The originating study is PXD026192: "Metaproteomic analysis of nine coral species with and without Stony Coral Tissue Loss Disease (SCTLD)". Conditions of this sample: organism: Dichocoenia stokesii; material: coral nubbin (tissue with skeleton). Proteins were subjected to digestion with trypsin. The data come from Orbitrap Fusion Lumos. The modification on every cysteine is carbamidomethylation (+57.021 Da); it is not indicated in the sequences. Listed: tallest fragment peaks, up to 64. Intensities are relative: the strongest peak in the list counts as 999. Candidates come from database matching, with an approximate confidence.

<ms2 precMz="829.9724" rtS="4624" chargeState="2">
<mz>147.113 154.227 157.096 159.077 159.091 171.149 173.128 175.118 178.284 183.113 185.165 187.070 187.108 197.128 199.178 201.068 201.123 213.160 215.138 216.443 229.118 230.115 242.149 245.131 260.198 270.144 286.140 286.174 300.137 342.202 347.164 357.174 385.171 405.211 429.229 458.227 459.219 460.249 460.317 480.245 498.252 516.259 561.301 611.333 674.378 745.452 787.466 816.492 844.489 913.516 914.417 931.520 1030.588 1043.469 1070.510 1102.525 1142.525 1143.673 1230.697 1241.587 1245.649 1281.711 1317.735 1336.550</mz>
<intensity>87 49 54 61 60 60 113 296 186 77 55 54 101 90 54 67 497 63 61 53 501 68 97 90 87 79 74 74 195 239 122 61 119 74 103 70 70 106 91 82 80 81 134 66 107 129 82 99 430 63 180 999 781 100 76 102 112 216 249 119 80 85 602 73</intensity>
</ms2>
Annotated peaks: y1 +R 175.12 | y3 +GD 347.16 | y4 +I 460.25 | y5 +T 561.30 | y6 +L 674.38 | y7 +L 787.47 | y8 +G 844.49 | y9 +S 931.52 | y10 +V 1030.59 | y11 +L 1143.67 | y12 +S 1230.70 | y13 +S 1317.74 | b2 +DL 229.12 | b3 +I 342.20 | b4 +S 429.23 | b5 +S 516.26 | y9-H2O 913.52 | b5-H2O 498.25 | b6-H2O 611.33 | a2 201.12 | int. LV-CO 185.17 | int. VS 187.11 | int. LT-H2O 197.13 | int. LV 213.16 | int. LT 215.14 | int. IGD 286.14
Ranked matches:
- DLISSLVSGLLTIGDR (0.99)
Modified residues: none
Calculated mass: 1657.9251 Da
Precursor error: +3.1 ppm
Share of listed intensity explained: 65%
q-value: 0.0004
Stretches of unproven order: D1-L2, G14-D15